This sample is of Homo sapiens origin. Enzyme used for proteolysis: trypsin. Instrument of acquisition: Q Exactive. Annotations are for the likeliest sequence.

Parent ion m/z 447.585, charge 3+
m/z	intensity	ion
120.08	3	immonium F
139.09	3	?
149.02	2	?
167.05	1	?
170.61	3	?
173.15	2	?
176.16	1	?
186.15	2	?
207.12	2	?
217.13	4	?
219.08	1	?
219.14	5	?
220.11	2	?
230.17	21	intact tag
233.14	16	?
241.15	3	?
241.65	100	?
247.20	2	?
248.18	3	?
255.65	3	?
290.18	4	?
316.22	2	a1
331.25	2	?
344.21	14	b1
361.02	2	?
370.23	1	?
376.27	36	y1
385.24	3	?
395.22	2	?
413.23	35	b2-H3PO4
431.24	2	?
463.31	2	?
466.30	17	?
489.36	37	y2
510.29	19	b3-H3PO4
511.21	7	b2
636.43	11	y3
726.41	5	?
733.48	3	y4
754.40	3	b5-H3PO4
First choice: [TMT6plex]-NS[Phospho]PPFLK[TMT6plex]
Reliability: 99%
Mods: a TMT 6/10/11-plex tag on the N-terminus, phosphorylation on S2 and a TMT 6/10/11-plex tag on K7
Monoisotopic mass: 1339.7307 Da
Intensity explained: 49%
Cleavages seen: 6 of 6
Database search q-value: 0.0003
Protein: Zinc finger protein 318 (ZNF318, Q5VUA4)
Protein positions: 708-714
Taxon: Homo sapiens
Observed mass: 1339.733 Da
Order not fixed by the main ion series: none